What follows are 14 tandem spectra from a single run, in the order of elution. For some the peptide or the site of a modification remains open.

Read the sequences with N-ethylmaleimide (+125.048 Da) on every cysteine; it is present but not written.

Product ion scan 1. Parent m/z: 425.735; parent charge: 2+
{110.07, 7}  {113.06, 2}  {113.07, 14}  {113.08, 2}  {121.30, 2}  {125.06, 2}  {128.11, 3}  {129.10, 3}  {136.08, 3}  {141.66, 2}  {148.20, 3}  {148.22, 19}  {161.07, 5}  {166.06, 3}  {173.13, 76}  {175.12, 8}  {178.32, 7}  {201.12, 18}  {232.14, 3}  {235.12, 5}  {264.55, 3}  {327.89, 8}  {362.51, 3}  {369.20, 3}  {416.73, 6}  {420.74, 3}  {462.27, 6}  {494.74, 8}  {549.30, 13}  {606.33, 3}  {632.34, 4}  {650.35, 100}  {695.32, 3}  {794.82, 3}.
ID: TVTSSSLR
Certainty: 0.80
Peak assignments:
173.13 a2
175.12 y1
201.12 b2
416.73 precursor-H2O++
462.27 y4
549.30 y5
632.34 y6-H2O
650.35 y6

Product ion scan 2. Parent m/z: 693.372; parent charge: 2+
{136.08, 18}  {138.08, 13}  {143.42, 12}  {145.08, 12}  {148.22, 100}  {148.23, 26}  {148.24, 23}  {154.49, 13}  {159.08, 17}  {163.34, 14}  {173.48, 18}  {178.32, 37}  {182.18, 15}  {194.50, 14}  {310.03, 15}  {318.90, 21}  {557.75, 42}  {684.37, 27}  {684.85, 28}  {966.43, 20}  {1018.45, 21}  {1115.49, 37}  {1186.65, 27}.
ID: not identified

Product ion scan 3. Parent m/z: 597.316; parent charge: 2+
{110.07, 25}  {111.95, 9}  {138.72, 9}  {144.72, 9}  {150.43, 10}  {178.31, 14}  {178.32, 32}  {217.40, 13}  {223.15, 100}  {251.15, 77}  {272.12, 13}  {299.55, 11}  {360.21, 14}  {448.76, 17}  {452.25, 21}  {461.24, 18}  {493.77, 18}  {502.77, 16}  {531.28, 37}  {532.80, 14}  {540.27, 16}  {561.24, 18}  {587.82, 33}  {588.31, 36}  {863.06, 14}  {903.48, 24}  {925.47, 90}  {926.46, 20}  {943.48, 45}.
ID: no confident match

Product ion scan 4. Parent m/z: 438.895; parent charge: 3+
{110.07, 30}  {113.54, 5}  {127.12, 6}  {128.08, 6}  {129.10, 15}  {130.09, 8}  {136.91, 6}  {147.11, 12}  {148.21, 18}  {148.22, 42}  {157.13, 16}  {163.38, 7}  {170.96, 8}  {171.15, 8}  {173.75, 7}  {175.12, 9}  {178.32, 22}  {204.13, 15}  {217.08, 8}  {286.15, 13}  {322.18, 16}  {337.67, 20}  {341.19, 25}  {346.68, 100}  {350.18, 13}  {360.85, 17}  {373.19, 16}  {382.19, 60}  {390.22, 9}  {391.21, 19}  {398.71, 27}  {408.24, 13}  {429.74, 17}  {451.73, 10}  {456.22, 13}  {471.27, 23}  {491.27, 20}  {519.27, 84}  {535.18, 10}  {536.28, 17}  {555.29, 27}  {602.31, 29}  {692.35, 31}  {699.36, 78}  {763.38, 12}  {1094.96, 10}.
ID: RFSQPPMAQPR
Certainty: 0.95
Peak assignments:
175.12 y1
350.18 y6++
391.21 b3
398.71 y7++
471.27 y4
491.27 a4
519.27 b4
602.31 y5
699.36 y6

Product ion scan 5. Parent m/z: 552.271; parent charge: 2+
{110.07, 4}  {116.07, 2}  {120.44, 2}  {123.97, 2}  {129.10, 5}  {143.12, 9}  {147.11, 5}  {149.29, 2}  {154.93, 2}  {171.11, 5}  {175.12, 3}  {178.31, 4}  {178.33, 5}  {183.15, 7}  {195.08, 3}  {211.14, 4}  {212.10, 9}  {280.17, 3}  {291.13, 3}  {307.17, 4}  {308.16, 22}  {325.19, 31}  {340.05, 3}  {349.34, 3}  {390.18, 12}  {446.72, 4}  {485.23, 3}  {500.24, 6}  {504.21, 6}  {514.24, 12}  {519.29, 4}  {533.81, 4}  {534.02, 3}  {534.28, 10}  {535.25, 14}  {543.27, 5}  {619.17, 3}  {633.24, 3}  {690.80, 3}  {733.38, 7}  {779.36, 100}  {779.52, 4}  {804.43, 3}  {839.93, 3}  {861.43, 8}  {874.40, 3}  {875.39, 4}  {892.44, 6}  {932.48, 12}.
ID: NPIPYNEEK
Certainty: 0.35
Peak assignments:
129.10 y1-H2O
147.11 y1
183.15 int. PI-CO
195.08 b2-NH3
211.14 int. PI
212.10 b2
307.17 b3-H2O
308.16 b3-NH3
325.19 b3
390.18 y6++
446.72 y7++
504.21 int. PYNE
543.27 precursor-H2O++
633.24 int. PYNEE
779.36 y6
892.44 y7

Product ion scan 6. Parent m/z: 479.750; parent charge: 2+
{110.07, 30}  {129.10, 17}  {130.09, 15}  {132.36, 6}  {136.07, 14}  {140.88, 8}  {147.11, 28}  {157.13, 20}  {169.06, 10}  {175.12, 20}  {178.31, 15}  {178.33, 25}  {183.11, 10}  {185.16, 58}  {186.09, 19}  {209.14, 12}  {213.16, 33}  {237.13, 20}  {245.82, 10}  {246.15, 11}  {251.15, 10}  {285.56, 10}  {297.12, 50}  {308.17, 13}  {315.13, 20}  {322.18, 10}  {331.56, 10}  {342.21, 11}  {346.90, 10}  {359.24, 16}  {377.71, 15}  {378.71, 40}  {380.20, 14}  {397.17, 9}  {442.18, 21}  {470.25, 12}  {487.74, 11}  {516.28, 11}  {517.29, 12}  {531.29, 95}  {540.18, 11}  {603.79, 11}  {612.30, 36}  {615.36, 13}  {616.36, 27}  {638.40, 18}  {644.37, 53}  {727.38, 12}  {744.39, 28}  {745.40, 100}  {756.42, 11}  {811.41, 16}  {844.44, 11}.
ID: EGQLGDIAR
Certainty: 0.85
Peak assignments:
169.06 b2-H2O
175.12 y1
246.15 y2
297.12 b3-H2O
315.13 b3
359.24 y3
377.71 y7-H2O++
531.29 y5
644.37 y6

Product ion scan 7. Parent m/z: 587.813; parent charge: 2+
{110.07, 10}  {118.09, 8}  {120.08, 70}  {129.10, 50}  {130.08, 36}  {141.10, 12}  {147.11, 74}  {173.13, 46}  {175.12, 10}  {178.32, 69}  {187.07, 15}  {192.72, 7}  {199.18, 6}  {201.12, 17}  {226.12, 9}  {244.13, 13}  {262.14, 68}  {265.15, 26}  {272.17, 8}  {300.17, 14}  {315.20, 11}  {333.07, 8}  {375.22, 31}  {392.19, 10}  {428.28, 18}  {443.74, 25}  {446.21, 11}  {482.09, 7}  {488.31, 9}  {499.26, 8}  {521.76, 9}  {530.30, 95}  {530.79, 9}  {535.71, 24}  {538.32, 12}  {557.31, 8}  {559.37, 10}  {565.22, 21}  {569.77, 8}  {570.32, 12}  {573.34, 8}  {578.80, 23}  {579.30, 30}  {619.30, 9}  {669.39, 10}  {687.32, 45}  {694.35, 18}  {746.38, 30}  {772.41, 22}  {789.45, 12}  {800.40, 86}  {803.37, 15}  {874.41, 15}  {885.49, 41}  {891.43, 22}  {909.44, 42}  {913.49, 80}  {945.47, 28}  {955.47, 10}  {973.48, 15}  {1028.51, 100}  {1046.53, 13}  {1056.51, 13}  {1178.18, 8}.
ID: DRNGPFLLDK
Certainty: 0.90
Peak assignments:
120.08 imm. F
129.10 y1-H2O
130.08 y1-NH3
147.11 y1
244.13 y2-H2O
262.14 y2
375.22 y3
392.19 b7-NH3++
443.74 y8-NH3++
488.31 y4
530.30 y9++
578.80 precursor-H2O++
579.30 precursor-NH3++
687.32 b6
772.41 a7
789.45 y7
800.40 b7
885.49 y8-H2O
913.49 b8
1028.51 b9

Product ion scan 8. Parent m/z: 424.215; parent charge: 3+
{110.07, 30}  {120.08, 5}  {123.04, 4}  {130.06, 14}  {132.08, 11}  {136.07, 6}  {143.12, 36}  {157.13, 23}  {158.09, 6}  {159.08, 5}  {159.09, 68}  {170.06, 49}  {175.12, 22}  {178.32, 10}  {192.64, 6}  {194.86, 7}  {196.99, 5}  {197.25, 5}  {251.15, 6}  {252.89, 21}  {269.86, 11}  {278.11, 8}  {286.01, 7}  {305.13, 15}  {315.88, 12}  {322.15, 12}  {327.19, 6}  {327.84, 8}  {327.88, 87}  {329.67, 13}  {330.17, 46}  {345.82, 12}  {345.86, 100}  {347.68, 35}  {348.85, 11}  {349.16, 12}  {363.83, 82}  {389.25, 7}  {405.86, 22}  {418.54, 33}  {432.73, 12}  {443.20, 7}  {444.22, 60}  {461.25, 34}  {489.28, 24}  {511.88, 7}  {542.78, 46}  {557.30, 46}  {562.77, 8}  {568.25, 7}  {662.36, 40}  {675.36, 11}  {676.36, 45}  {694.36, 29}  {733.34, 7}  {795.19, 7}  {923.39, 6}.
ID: WYGGIHLGPDR
Certainty: 0.99
Peak assignments:
110.07 imm. H
136.07 imm. Y
158.09 y1-NH3
159.09 imm. W
175.12 y1
278.11 int. YGG
322.15 a2
347.68 y6++
418.54 precursor-NH3+++
432.73 y8++
444.22 y4
461.25 y9++
542.78 y10++
557.30 y5
694.36 y6

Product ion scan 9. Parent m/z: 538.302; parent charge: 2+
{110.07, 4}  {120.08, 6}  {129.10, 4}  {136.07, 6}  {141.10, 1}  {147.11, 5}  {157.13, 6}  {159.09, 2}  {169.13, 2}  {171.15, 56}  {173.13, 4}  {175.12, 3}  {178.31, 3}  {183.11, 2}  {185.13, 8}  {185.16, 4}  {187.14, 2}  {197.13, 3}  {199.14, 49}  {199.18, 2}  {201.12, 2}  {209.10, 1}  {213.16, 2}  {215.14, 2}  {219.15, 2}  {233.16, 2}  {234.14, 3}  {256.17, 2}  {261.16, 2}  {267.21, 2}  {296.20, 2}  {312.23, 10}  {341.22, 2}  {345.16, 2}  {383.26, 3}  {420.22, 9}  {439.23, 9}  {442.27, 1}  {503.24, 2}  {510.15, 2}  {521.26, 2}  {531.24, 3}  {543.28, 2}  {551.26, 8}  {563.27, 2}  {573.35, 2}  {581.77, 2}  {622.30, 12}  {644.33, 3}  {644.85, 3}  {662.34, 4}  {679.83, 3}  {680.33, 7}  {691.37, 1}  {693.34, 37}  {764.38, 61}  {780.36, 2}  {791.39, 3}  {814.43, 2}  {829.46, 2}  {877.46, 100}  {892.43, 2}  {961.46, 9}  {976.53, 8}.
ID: none found

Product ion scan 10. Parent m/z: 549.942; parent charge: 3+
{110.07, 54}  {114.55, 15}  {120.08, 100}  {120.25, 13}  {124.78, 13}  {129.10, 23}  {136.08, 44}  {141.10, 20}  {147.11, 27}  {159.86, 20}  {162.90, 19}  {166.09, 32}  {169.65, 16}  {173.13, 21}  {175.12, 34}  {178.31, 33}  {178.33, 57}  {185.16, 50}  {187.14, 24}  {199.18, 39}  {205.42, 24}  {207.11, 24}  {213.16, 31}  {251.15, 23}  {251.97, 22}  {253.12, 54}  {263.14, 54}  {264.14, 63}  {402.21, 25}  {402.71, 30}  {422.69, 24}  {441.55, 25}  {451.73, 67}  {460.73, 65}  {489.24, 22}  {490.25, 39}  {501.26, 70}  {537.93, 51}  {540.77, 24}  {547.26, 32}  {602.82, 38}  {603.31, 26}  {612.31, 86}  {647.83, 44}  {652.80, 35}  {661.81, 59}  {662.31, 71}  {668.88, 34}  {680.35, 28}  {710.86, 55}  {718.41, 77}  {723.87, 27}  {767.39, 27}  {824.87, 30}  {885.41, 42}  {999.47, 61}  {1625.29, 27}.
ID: no peptide assigned

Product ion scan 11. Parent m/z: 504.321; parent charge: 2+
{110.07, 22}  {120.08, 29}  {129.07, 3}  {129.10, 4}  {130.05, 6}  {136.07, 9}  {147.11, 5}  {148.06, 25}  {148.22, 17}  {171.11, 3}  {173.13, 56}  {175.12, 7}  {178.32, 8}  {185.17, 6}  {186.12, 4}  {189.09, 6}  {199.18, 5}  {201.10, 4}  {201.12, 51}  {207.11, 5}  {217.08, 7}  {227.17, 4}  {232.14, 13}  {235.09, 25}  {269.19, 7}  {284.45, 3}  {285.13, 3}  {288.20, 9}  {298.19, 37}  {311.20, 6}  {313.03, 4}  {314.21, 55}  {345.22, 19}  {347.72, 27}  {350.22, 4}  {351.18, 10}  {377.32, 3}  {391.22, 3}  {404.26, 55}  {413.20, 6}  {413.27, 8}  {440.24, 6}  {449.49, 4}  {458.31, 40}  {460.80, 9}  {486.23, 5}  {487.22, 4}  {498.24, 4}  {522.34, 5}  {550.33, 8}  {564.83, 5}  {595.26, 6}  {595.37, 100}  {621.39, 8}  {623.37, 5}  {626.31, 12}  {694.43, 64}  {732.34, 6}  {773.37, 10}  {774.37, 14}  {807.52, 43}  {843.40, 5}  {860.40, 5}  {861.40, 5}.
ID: none found

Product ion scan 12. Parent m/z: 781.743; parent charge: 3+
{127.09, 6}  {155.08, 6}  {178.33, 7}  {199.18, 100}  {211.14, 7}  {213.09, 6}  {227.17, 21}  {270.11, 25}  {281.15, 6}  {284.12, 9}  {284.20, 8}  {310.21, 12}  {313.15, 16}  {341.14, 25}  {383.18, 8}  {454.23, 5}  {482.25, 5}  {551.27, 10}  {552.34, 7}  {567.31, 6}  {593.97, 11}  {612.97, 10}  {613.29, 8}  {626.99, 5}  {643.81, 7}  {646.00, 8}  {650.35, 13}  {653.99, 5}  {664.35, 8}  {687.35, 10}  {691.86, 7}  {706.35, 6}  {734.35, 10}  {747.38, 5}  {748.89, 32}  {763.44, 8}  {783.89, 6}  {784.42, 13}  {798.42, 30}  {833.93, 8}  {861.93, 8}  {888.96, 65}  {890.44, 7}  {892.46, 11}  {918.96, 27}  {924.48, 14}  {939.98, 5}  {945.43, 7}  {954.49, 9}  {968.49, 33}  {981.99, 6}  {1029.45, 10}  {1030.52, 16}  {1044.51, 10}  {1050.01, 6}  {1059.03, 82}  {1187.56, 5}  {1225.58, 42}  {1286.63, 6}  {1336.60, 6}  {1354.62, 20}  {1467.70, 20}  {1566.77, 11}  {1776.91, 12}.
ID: unidentified

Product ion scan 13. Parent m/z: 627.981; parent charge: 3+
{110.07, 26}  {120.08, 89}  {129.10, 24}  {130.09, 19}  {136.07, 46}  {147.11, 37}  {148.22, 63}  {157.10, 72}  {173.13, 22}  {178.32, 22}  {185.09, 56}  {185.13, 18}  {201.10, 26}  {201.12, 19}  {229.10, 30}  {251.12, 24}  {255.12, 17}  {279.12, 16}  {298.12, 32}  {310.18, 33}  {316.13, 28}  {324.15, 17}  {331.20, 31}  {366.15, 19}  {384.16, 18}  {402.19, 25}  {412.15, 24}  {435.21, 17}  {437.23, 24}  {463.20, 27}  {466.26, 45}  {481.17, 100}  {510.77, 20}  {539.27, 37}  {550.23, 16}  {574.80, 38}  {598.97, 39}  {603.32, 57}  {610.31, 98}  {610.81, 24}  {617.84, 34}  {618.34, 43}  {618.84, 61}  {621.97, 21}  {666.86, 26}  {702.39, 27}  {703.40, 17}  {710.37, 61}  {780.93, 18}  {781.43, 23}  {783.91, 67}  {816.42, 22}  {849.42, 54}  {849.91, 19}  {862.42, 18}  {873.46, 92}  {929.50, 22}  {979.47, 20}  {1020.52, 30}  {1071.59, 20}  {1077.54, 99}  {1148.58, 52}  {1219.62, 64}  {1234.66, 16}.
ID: unidentified

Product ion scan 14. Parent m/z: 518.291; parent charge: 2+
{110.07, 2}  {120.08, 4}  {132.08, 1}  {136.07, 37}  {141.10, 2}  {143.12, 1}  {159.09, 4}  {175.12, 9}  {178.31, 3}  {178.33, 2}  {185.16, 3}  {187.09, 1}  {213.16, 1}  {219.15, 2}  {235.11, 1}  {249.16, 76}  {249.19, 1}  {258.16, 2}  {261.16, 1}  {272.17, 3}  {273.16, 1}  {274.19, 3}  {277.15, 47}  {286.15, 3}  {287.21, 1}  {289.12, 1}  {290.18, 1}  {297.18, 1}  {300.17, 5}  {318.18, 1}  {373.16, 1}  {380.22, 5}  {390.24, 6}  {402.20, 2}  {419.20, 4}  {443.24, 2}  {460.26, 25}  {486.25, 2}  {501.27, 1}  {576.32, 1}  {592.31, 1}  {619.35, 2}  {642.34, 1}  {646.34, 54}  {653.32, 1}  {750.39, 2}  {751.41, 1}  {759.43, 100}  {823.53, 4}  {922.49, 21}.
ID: LYLWWVR
Certainty: 0.95
Peak assignments:
136.07 imm. Y
159.09 imm. W
175.12 y1
249.16 a2
258.16 int. WV-CO
272.17 int. LW-CO
274.19 y2
277.15 b2
286.15 int. WV
300.17 int. LW
373.16 int. WW
380.22 y5++
390.24 b3
443.24 y3-NH3
460.26 y3
486.25 int. LWW
576.32 b4
646.34 y4
759.43 y5
922.49 y6

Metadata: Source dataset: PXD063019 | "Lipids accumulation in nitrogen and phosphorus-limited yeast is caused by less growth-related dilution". Species in the dataset: Yarrowia lipolytica and Rhodotorula toruloides. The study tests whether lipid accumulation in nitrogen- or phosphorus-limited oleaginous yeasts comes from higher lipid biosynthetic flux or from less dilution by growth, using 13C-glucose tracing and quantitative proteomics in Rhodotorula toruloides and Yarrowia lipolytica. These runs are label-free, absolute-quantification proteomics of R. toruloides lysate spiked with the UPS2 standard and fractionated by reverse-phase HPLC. Recorded for this sample: strain: IFO0880; material: cells; method: label-free data-dependent acquisition, Orbitrap Fusion Lumos. The sample was digested using trypsin. Fragmentation technique: HCD.